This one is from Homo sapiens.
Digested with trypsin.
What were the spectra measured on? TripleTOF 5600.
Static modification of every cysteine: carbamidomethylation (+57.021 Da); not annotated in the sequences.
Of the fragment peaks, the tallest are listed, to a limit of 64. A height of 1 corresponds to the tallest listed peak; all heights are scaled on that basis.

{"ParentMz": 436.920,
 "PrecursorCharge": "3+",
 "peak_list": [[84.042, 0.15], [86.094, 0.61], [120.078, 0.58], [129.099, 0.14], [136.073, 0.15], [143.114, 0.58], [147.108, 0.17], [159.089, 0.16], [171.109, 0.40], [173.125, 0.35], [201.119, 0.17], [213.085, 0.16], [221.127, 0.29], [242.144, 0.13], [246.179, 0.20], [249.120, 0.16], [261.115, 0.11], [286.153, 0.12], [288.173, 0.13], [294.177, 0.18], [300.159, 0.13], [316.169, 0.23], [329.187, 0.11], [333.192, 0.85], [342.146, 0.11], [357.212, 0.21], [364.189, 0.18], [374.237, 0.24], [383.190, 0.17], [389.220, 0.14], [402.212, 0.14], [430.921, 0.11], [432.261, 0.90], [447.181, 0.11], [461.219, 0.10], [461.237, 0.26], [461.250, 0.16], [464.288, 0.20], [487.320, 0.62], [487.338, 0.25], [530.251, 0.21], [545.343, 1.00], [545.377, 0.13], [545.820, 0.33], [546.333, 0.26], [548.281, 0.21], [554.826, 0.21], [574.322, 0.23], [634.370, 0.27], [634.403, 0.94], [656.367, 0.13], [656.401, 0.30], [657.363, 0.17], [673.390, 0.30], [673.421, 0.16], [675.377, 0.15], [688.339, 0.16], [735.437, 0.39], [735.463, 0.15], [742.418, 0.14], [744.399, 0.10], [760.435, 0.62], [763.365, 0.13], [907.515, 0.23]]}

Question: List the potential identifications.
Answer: SLYPLTFIQVK
P(correct): 90%

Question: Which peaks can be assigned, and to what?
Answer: 86.094 = imm(L/I), 120.078 = imm(F), 173.125 = a2, 201.119 = b2, 246.179 = y2, 357.212 = y3-NH3, 364.189 = b3, 374.237 = y3, 430.921 = prec-H2O³⁺, 461.237 = b4, 464.288 = y8-H2O²⁺, 487.320 = y4, 545.820 = y9-H2O²⁺, 554.826 = y9²⁺, 574.322 = b5, 634.403 = y5, 657.363 = b6-H2O, 675.377 = b6, 735.437 = y6